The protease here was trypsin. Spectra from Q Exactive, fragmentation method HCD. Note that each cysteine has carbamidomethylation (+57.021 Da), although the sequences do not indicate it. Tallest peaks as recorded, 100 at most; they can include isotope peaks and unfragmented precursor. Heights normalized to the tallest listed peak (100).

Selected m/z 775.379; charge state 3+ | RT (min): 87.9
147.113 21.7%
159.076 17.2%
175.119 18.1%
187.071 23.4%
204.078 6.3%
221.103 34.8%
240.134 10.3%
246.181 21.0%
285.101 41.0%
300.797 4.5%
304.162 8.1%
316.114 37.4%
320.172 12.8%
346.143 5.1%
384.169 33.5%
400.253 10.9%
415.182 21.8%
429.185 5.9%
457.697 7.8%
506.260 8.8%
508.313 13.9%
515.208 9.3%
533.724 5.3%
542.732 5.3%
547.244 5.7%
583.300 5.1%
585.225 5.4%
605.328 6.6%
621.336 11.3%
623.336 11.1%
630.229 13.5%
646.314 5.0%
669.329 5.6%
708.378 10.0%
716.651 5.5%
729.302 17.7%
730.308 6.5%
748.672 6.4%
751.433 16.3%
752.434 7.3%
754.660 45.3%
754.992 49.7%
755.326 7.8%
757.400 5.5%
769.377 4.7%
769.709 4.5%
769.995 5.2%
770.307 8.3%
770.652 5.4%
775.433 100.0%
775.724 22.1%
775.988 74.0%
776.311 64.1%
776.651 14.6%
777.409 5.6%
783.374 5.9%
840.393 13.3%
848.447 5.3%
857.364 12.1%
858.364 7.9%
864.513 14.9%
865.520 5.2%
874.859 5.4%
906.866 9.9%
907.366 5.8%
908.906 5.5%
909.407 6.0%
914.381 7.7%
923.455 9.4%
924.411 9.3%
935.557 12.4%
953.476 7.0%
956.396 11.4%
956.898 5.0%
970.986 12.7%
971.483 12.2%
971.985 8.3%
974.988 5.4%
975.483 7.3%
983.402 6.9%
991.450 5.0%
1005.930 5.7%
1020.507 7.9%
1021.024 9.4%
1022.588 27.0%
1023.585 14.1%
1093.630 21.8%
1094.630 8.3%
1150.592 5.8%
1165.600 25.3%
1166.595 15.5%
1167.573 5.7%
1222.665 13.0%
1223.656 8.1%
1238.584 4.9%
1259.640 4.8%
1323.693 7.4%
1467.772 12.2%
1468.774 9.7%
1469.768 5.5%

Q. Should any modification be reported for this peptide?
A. Affirmative: oxidation on M1.

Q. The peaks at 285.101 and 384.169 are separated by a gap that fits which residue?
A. The spacing of 99.068 matches valine (V), whose residue mass is 99.068.

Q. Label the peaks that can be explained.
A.
* 147.113 = y1
* 246.181 = y2
* 508.313 = y4
* 623.336 = y5
* 751.433 = y6
* 864.513 = y7
* 935.557 = y8
* 1022.588 = y9
* 1093.630 = y10
* 1222.665 = y11
* 1323.693 = y12
* 1467.772 = y14
* 970.986 = y18++
* 1020.507 = y19++
* 285.101 = b2
* 384.169 = b3
* 515.208 = b4
* 630.229 = b5
* 729.302 = b6
* 857.364 = b7
* 429.185 = b7++
* 914.381 = b8
* 457.697 = b8++
* 908.906 = b17++
* 605.328 = y5-H2O
* 221.103 = b2-CH4SO
* 320.172 = b3-CH4SO
* 983.402 = b9-H2O
* 542.732 = b10-H2O++
* 769.377 = prec-H2O+++
* 159.076 = internal AS
* 346.143 = internal VMD
* 400.253 = internal SAIK
* 506.260 = internal KDYV
* 730.308 = b6 iso1
* 752.434 = y6 iso1
* 769.709 = prec-H2O+++ iso1
* 858.364 = b7 iso1
* 865.520 = y7 iso1
* 909.407 = b17++ iso1
* 971.483 = y18++ iso1
* 971.985 = y18++ iso2
* 1023.585 = y9 iso1
* 1094.630 = y10 iso1
* 1468.774 = y14 iso1
* 1469.768 = y14 iso2

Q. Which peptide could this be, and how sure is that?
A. M[Oxidation]HVMDVQGSTEASAIKDYVVK (99%)
Further peaks fit a co-eluting peptide: KTFPTVNPTTGEVIGHVAEGDR [z=3] - y1 175.119, y5 547.244, y6 646.314, y7 783.374, y8 840.393, y9 953.476